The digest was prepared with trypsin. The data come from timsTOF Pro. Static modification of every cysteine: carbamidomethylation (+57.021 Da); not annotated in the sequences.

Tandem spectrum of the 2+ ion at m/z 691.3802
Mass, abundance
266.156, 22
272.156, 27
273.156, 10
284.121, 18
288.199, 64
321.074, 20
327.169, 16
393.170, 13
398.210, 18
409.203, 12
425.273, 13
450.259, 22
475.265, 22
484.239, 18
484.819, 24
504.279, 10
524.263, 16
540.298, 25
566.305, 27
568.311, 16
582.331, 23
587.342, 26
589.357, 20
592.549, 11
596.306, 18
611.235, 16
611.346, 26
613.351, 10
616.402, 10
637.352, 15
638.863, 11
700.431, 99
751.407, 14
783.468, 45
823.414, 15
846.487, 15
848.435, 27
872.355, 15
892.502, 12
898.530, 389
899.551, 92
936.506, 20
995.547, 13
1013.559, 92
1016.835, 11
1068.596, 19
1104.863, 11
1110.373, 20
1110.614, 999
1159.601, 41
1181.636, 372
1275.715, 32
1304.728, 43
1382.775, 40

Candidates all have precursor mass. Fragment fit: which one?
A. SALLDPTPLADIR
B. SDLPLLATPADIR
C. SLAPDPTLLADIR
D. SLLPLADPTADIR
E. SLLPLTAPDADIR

Answer: C (SLAPDPTLLADIR). The b and y ion matches total 4 for A, 1 for B, 9 for C, 2 for D and 2 for E.

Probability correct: 0.99
Fragment assignments: {"288.199": "y2", "587.342": "y5", "700.431": "y6", "898.530": "y8", "1013.559": "y9", "1110.614": "y10", "1181.636": "y11", "272.156": "b3", "484.239": "b5", "783.468": "y7-H2O", "995.547": "y9-H2O", "582.331": "y11-H2O++", "638.863": "y12-H2O++", "284.121": "int APD", "425.273": "int PTLL", "637.352": "int PDPTLL"}